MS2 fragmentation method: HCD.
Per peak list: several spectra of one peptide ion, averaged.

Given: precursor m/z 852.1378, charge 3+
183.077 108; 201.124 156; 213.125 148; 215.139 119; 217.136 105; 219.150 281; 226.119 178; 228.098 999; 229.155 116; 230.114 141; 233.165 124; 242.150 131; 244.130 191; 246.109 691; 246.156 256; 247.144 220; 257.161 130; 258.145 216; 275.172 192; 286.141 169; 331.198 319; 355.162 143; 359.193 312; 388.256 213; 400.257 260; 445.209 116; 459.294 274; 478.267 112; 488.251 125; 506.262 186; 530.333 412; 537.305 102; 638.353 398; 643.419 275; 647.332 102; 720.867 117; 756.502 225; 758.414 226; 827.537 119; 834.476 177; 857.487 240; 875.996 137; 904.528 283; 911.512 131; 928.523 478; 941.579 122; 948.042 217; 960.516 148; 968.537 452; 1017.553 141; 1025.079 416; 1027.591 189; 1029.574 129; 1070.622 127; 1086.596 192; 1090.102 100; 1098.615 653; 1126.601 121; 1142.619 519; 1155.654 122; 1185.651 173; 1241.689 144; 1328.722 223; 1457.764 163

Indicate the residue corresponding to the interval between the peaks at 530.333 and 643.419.
The residue matching the gap of 113.086 is leucine or isoleucine (L/I), residue mass 113.084.

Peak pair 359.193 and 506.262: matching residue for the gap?
That is a gap of 147.069, so it matches phenylalanine (F) (residue mass 147.068).

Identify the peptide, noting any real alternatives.
SSAIFINAGRGPVVDENALIAALQK (confidence 99%)

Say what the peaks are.
275.172 is y2; 388.256 is y3; 459.294 is y4; 530.333 is y5; 643.419 is y6; 756.502 is y7; 827.537 is y8; 941.579 is y9; 1070.622 is y10; 1185.651 is y11; 875.996 is y17(2+); 911.512 is y18(2+); 968.537 is y19(2+); 1025.079 is y20(2+); 1098.615 is y21(2+); 246.109 is b3; 359.193 is b4; 506.262 is b5; 1017.553 is b10; 257.161 is y2-H2O; 258.145 is y2-NH3; 1090.102 is y21-NH3(2+); 228.098 is b3-H2O; 488.251 is b5-H2O; 331.198 is a4; 478.267 is a5; 242.150 is LQ internal

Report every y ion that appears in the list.
y2, y3, y4, y5, y6, y7, y8, y9, y10, y11, y17, y18, y19, y20 and y21.

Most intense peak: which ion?
The annotation at m/z 228.098 is b3-H2O, which stands for the first 3 residues (SSA), charge 1+ after loss of water.

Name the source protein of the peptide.
Glyoxylate/hydroxypyruvate reductase B (ghrB, P37666), residues 228 to 252.